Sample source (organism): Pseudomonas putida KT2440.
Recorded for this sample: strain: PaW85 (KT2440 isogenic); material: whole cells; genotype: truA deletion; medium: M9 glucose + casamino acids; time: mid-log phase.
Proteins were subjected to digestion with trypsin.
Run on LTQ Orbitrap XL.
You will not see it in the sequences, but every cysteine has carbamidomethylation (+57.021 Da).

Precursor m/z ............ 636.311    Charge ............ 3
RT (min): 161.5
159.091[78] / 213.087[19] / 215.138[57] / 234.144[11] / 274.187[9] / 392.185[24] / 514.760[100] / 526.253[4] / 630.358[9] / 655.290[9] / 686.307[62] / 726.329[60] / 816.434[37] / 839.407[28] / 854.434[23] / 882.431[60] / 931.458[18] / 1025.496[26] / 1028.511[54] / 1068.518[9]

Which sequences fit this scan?
1) LRDDGEPVWLAEYESK, probability 99%

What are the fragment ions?
* 159.091 = immonium W
* 234.144 = y2
* 392.185 = b7^2
* 526.253 = y4
* 655.290 = y5
* 686.307 = b6
* 726.329 = y6
* 839.407 = y7
* 854.434 = a8
* 882.431 = b8
* 1025.496 = y8
* 1068.518 = b9
Probable second peptide in the scan: EIPDWNIEVR (2+), giving y2 274.187, y5 630.358, y6 816.434, y7 931.458, y8 1028.511